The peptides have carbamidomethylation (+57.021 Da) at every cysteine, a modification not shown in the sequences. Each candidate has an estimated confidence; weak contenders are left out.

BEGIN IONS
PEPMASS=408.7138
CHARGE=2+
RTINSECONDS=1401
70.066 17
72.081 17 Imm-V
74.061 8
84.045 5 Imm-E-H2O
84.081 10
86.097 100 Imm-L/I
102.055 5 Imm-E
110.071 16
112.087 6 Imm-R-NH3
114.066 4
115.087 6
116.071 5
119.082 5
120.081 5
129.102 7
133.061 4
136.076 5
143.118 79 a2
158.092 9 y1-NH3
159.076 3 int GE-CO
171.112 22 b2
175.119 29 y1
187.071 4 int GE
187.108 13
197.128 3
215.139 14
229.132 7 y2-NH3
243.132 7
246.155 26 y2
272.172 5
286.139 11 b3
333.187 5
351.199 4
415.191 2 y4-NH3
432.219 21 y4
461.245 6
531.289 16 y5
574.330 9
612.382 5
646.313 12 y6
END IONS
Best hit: GLDVGEAR [0.98]
Modifications: none; Chemical formula: C33H57N11O13; Precursor mass error: -0.8 ppm; Intensity explained: 70%; Bond coverage: 5 of 7; Protein match: Glycine--tRNA ligase beta subunit (glyS, A0A1I7NQ94); Measured neutral mass: 815.413 Da; Stretches of unproven order: G1-L2, G5-E6

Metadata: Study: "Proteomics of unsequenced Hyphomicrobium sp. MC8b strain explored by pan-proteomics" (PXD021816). The sample is from Hyphomicrobium sp. MC8b. Cell pellets lysed in LDS buffer with bead beating; short SDS-PAGE, single gel band in-gel trypsin digestion; nanoLC C18 90-min gradient on Q Exactive HF, Top20 data-dependent HCD, label-free quantification. Sample conditions: strain: MC8b; material: cells; medium: mineral minimal medium; time: exponential phase; genome: PRJEB40967. The proteins underwent trypsin digestion. These spectra were measured on Q Exactive HF.